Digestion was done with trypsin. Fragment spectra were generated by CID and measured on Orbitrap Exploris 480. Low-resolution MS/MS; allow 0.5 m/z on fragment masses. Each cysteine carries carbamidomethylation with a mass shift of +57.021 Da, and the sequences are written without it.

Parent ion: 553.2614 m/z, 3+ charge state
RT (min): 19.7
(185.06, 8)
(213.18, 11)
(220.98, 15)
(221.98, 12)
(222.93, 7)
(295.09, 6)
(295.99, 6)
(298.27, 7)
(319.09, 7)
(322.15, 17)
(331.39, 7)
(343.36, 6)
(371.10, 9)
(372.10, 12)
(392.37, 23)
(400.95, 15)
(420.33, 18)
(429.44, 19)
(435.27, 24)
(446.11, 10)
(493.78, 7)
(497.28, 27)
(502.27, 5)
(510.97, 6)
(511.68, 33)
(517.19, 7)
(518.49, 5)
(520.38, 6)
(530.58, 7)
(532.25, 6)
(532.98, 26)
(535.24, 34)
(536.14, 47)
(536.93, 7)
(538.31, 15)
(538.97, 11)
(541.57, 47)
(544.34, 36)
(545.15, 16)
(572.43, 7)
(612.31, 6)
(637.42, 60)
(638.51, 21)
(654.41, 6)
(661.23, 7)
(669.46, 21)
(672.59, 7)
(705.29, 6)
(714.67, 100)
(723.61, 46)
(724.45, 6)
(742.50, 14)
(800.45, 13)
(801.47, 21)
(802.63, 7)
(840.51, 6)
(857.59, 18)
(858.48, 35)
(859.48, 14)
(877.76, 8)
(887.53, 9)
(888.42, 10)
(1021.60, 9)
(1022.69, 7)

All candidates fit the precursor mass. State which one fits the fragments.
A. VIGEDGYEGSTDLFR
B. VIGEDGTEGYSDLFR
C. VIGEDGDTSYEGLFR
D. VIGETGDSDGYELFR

B fits best. Matching b and y ions: 6 for A, 17 for B, 7 for C and 7 for D.

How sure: very strong, 99%
Fragment ions:
* 213.18 = b2
* 322.15 = y2
* 392.37 = b8-H2O++
* 400.95 = y6++
* 429.44 = y7++
* 435.27 = y3
* 493.78 = y8++
* 502.27 = b10-H2O++
* 511.68 = b10++
* 544.34 = y9++
* 612.31 = b12++
* 637.42 = y5
* 638.51 = y5 M+1
* 654.41 = b7-H2O
* 672.59 = b7
* 723.61 = y13++
* 742.50 = b14++
* 800.45 = y6
* 801.47 = b8
* 802.63 = b8 M+1
* 857.59 = y7
* 858.48 = b9
* 859.48 = b9 M+1
* 1021.60 = b10
* 1022.69 = b10 M+1